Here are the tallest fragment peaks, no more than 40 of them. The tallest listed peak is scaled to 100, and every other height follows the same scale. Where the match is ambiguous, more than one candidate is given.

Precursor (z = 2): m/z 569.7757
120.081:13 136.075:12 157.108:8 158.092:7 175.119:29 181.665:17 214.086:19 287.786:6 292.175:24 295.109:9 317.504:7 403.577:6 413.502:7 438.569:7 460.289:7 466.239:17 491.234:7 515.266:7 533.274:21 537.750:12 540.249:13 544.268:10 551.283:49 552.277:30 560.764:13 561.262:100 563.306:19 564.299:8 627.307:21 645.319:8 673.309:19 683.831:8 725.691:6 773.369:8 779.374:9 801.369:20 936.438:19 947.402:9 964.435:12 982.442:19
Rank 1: RGAC(+57.02)VEQYR (confident, 99%)
Molecular formula: C46H75N17O15S
Precursor mass error: +1.7 ppm
Matched intensity: 47%
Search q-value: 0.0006
Source protein: Long-chain-fatty-acid--AMP ligase FadD28 (fadD28, P9WQ59)
Neutral mass: 1137.537 Da
Order not fixed by the main ion series: G2-V5
Peak annotations: 136.075 imm Y, 157.108 y1-18, 158.092 y1-17, 175.119 y1, 466.239 y3, 544.268 b5, 560.764 precursor-18(2+), 561.262 precursor-17(2+), 673.309 b6, 773.369 a7, 801.369 b7, 936.438 a8, 947.402 b8-17, 964.435 b8, 982.442 y8

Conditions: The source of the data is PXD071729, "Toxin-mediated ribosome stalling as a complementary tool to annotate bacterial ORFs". This sample is of Mycobacterium tuberculosis H37Rv origin. Protease: trypsin. Spectrometer: Orbitrap Eclipse.